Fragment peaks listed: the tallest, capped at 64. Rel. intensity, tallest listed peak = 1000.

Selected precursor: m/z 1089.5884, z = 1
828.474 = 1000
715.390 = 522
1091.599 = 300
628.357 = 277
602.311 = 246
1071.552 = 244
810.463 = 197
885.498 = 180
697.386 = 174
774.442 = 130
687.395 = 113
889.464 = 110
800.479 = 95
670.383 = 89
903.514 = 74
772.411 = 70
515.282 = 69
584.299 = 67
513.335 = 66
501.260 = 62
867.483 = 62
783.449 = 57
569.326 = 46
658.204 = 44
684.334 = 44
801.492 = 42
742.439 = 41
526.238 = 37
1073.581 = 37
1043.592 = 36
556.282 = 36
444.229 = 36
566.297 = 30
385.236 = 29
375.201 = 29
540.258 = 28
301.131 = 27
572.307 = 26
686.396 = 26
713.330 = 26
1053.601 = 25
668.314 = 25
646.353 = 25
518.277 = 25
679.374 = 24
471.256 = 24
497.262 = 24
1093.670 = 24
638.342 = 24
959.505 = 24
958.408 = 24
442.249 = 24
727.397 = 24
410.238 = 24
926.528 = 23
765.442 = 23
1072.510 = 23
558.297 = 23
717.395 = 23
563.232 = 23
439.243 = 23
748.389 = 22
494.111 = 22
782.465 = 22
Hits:
1) SIDKGTLIGW, probability 0.99
Calculated mass: 1088.5866 Da; Mass error: -5.0 ppm; Protein match: Hexokinase HKDC1 (HKDC1, Q2TB90); Precursor neutral mass: 1088.581 Da
Peak assignments:
375.20  y3
646.35  y6
774.44  y7
889.46  y8
444.23  b4
501.26  b5
602.31  b6
715.39  b7
828.47  b8
885.50  b9
584.30  b6-H2O
697.39  b7-H2O
810.46  b8-H2O
867.48  b9-H2O
687.40  a7
800.48  a8
1071.55  precursor-H2O
385.24  int(GTLI)
801.49  a8+i

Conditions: The sample was obtained from Homo sapiens. The sample: material: pleural effusion cells; clinical group: epithelioid malignant pleural mesothelioma; extract: HLA class I peptides (W6/32 immunoprecipitation). The peptides went into the measurement without being digested by a protease. The measurements were made on Bruker Daltonics timsTOF series.